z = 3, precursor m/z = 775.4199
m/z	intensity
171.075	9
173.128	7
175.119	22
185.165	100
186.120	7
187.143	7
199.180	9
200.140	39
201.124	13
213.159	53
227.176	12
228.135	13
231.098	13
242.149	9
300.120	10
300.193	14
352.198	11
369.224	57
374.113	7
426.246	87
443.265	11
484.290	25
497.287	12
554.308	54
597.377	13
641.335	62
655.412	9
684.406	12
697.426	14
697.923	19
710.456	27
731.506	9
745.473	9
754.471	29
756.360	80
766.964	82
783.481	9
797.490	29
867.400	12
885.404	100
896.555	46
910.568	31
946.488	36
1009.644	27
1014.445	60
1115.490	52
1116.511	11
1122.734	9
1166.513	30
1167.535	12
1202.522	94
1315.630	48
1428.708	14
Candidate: VLSLK[GG]QILLSTEEDSGAGPPR, probability 99%
Modifications: a diglycine remnant of ubiquitin on K5
Share of listed intensity explained: 71%
Cleavages seen: 17 of 20
Protein match: Rho guanine nucleotide exchange factor 1 (Arhgef1, Q61210)
Protein positions: 830-850
Organism: Mus musculus
Peak identities: 175.119 (y1), 369.224 (y3), 426.246 (y4), 497.287 (y5), 554.308 (y6), 641.335 (y7), 756.360 (y8), 885.404 (y9), 1014.445 (y10), 1115.490 (y11), 1202.522 (y12), 1315.630 (y13), 1428.708 (y14), 213.159 (b2), 300.193 (b3), 655.412 (b5), 783.481 (b6), 896.555 (b7), 1009.644 (b8), 1122.734 (b9), 352.198 (y3-NH3), 867.400 (y9-H2O), 185.165 (a2), 173.128 (int(LS-CO)), 199.180 (int(IL-CO)), 201.124 (int(LS)), 227.176 (int(IL)), 231.098 (int(TE)), 242.149 (int(QI)), 484.290 (int(LK[GG]Q))

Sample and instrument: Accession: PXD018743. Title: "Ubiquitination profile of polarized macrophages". The sample was prepared from Mus musculus. Recorded for this sample: material: macrophages; treatment: lipopolysaccharide; extract: K-ε-GG ubiquitin remnant peptide enrichment. The proteins underwent trypsin digestion. Precursors were fragmented using HCD; instrument: Q Exactive.